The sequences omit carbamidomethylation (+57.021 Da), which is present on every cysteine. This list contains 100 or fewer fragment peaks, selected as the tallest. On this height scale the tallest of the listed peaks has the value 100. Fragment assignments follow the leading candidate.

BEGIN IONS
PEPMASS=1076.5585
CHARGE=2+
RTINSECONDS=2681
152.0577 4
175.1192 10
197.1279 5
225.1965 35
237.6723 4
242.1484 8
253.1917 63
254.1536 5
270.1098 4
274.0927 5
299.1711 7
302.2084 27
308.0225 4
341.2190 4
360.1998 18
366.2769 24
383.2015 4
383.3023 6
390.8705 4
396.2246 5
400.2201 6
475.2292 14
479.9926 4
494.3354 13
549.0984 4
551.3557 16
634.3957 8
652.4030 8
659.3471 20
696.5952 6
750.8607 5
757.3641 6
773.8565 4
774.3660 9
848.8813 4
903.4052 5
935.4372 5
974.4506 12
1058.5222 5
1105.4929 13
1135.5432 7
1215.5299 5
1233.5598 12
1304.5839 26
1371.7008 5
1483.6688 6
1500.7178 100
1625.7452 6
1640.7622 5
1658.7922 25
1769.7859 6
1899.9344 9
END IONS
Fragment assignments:
y1	175.1192
y3	360.1998
y4	475.2292
y6	659.3471
y7	774.3660
y8	903.4052
y9	974.4506
y10	1105.4929
y11	1233.5598
y12	1304.5839
y14	1500.7178
y14^2	750.8607
y16	1658.7922
y18	1899.9344
b2	253.1917
b3	366.2769
b4	494.3354
b5	551.3557
b6	652.4030
y11-18	1215.5299
y14-17	1483.6688
y16-18	1640.7622
y17-17	1769.7859
b6-18	634.3957
a2	225.1965
int. PV	197.1279
int. LQ	242.1484
int. LQG	299.1711
int. PVAQ	396.2246
int. LQGT	400.2201
Shortlist:
1. [+26.0157]-ILLQGTPVAQMAEDAIDANR: 85%
Calculated mass: 2151.0994 Da
Mass error: +1.4 ppm
Measured neutral mass: 2151.102 Da
Residues whose order the peaks leave open: I1-L2, P7-V8, A15-I16, A18-N19

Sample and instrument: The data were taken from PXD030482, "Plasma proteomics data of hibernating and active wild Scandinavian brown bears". Sampled organism(s): Ursus arctos arctos. Protease used: trypsin. For these measurements the instrument was Q Exactive HF and fragmentation was done by HCD.